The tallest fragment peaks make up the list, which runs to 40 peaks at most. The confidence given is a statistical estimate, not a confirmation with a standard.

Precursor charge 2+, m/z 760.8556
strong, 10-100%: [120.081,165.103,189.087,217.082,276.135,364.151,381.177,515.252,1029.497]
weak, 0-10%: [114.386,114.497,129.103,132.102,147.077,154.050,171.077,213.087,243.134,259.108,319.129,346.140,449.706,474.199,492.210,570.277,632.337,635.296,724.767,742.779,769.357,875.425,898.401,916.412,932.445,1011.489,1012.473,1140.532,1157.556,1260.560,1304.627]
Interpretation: SEFQPGNERSQEL
Assignment confidence: 99%
Modified residues: none | Formula: C63H97N19O25 | Calculated monoisotopic mass: 1519.6903 Da | Mass error: +4.2 ppm | Matched intensity: 82% | Neutral mass: 1519.697 Da
Peak assignments: 132.102 = y1, 632.337 = y5, 875.425 = y7, 932.445 = y8, 1029.497 = y9, 515.252 = y9^2, 1157.556 = y10, 1304.627 = y11, 217.082 = b2, 364.151 = b3, 492.210 = b4, 1260.560 = b11, 243.134 = y2-18, 1011.489 = y9-18, 1012.473 = y9-17, 1140.532 = y10-17, 570.277 = y10-18^2, 346.140 = b3-18, 474.199 = b4-18, 189.087 = a2, 276.135 = internal-FQ, 120.081 = imm F

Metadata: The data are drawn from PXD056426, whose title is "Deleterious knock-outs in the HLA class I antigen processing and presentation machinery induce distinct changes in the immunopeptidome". Taxon: Homo sapiens. Conditions of this sample: strain: HAP1; material: cultured cells; extract: HLA class I immunopeptides (W6/32 immunoprecipitation). No protease was added before measurement. Fragmentation by HCD; spectra measured on Q Exactive HF.